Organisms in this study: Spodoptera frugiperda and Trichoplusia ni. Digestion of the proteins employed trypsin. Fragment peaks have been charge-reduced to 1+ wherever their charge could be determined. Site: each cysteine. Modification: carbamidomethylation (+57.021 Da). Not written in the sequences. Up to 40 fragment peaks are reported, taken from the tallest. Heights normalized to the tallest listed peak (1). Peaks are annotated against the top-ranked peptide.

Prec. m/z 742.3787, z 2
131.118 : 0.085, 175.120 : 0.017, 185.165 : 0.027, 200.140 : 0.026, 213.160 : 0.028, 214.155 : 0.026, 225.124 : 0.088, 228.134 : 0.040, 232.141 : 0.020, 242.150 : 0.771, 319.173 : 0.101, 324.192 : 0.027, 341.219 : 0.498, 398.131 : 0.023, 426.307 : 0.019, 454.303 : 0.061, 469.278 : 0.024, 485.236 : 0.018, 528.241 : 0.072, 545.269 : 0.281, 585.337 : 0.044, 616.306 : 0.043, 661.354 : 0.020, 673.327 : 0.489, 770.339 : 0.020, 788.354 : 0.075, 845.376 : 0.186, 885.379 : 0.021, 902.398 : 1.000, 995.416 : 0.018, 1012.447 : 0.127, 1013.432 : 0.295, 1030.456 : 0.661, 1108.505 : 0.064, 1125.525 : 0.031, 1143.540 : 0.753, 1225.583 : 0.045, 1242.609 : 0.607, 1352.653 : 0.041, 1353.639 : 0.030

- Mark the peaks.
  175.12: y1 +R
232.14: y2 +G
319.17: y3 +S
545.27: y5 +PE
616.31: y6 +A
673.33: y7 +G
788.35: y8 +N(+0.98)
845.38: y9 +G
902.40: y10 +G
1030.46: y11 +Q
1143.54: y12 +L
1242.61: y13 +V
242.15: b2 +IQ
341.22: b3 +V
454.30: b4 +L
528.24: y5-NH3
770.34: y8-H2O
885.38: y10-NH3
1012.45: y11-H2O
1013.43: y11-NH3
1125.53: y12-H2O
1225.58: y13-NH3
1352.65: y14-H2O
1353.64: y14-NH3
225.12: b2-NH3
324.19: b3-NH3
214.16: a2
426.31: a4
185.17: int VL-CO
200.14: int QV-CO
213.16: int VL
228.13: int QV
469.28: int QVLQ

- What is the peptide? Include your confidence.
  IQVLQGGN(+0.98)GAPESGR
Match confidence: near certain

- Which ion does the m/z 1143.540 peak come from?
  m/z: 1143.540 | Ion: y12 | Description: the last 12 residues (LQGGNGAPESGR), charge 1+

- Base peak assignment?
  What appears at m/z 902.398 is y10, namely the last 10 residues (GGNGAPESGR), charge 1+.

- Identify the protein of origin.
  Protein CDV3 homolog (LOC113504094, A0A7E5WMP0, Trichoplusia ni), residues 79 to 93.